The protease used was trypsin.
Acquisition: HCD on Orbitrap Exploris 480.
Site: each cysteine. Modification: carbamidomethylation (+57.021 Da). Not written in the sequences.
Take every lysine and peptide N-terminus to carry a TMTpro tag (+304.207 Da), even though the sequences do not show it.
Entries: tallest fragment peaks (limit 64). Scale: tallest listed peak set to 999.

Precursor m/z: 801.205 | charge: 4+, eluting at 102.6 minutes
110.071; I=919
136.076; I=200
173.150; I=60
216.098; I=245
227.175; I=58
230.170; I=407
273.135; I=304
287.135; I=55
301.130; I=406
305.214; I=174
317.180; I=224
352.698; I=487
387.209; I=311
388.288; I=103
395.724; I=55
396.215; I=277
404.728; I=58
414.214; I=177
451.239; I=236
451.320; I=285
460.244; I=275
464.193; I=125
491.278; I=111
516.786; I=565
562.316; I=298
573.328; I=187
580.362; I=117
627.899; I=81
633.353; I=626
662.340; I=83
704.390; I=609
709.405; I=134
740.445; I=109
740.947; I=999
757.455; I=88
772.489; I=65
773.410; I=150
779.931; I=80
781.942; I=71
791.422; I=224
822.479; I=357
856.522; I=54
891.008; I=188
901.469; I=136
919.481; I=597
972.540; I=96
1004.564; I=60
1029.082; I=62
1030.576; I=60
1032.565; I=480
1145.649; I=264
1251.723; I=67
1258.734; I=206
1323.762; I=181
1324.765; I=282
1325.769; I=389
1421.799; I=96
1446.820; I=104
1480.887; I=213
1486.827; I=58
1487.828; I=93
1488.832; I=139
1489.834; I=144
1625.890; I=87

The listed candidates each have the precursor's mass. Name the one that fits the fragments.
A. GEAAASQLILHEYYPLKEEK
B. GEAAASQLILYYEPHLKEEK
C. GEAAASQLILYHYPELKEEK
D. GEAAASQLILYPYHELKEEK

C (GEAAASQLILYHYPELKEEK). Counting the matched b and y ions gives 15 for A, 17 for B, 21 for C and 17 for D.

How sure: 99%
Fragment annotation: {"y(1)": 451.320, "y(2)": 580.362, "y(3)": 709.405, "y(5)++": 627.899, "y(7)": 1480.887, "y(7)++": 740.947, "y(8)++": 822.479, "y(9)++": 891.008, "y(10)++": 972.540, "y(11)++": 1029.082, "b(2)": 491.278, "b(3)": 562.316, "b(4)": 633.353, "b(5)": 704.390, "b(6)": 791.422, "b(7)": 919.481, "b(8)": 1032.565, "b(9)": 1145.649, "b(10)": 1258.734, "b(11)": 1421.799, "b(12)++": 779.931, "b(6)-H2O": 773.410, "b(7)-H2O": 901.469, "a(8)": 1004.564, "internal-SQ": 216.098, "internal-LI": 227.175, "internal-YH-CO": 273.135, "internal-ASQ": 287.135, "internal-YH": 301.130, "internal-LYH": 414.214, "internal-YHY": 464.193, "internal-PELK": 772.489, "internal-PELKEE": 1030.576, "Imm-H": 110.071, "Imm-Y": 136.076, "cleaved tag": 305.214}